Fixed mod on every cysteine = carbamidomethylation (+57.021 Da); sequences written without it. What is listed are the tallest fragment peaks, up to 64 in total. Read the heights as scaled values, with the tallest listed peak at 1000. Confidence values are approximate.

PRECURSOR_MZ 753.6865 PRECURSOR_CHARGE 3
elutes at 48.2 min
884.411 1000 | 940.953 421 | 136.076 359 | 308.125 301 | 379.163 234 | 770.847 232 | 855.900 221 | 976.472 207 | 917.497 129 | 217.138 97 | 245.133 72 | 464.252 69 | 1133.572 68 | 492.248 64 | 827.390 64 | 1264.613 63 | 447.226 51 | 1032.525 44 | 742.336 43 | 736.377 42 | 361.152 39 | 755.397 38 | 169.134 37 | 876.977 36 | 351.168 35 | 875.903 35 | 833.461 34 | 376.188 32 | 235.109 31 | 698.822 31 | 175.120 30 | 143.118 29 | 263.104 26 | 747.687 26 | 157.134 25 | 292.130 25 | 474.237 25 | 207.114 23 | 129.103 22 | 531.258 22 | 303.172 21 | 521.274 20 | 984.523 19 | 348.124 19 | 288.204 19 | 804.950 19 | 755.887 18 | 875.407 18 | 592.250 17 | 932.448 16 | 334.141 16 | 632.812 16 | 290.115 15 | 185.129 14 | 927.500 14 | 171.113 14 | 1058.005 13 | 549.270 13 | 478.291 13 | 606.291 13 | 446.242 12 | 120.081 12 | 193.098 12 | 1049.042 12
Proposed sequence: SGYALGGLGSGICTNDEEFRR
Posterior probability: 99%
Other possibilities: none found
Modified residues: only the fixed ones
Molecular formula: C94H147N29O34S
Theoretical neutral mass: 2258.0386 Da
Precursor mass error: -0.4 ppm
Bond coverage: 12 of 20
Measured neutral mass: 2258.038 Da
Order not fixed by the main ion series: S1-G2, G11-D16, F19-R20
Identified fragments:
| m/z | ion |
|---|---|
| 884.41 | y_16²⁺ |
| 940.95 | y_17²⁺ |
| 136.08 | imm Y |
| 308.13 | b_3 |
| 379.16 | b_4 |
| 770.85 | y_13²⁺ |
| 855.90 | y_15²⁺ |
| 976.47 | y_18²⁺ |
| 464.25 | a_5 |
| 492.25 | b_5 |
| 827.39 | y_14²⁺ |
| 742.34 | y_12²⁺ |
| 736.38 | y_5 |
| 361.15 | b_4-H2O |
| 351.17 | a_4 |
| 875.90 | y_16-NH3²⁺ |
| 235.11 | int(YA) |
| 698.82 | y_11²⁺ |
| 175.12 | y_1 |
| 143.12 | int(LG-CO) |
| 747.69 | precursor-H2O³⁺ |
| 157.13 | int(AL-CO) |
| 292.13 | int(GYA) |
| 474.24 | b_5-H2O |
| 207.11 | int(YA-CO) |
| 531.26 | b_6-H2O |
| 521.27 | a_6 |
| 875.41 | y_16-H2O²⁺ |
| 932.45 | y_17-NH3²⁺ |
| 290.12 | b_3-H2O |
| 185.13 | int(AL) |
| 171.11 | int(LG) |
| 1058.01 | y_19²⁺ |
| 549.27 | b_6 |
| 478.29 | y_3 |
| 606.29 | b_7 |
| 120.08 | imm F |

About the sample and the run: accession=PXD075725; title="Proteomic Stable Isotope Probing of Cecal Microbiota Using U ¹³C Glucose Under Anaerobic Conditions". Recorded for this sample: organism: mouse cecal microbiota; treatment: 100% U-13C glucose labelling; medium: deoxygenated M9 medium with 0.3 g/L sodium thioglycolate; setting: anaerobic incubation. The enzyme used for digestion was trypsin. Fragmentation was carried out by HCD, with Orbitrap Fusion Lumos as the instrument.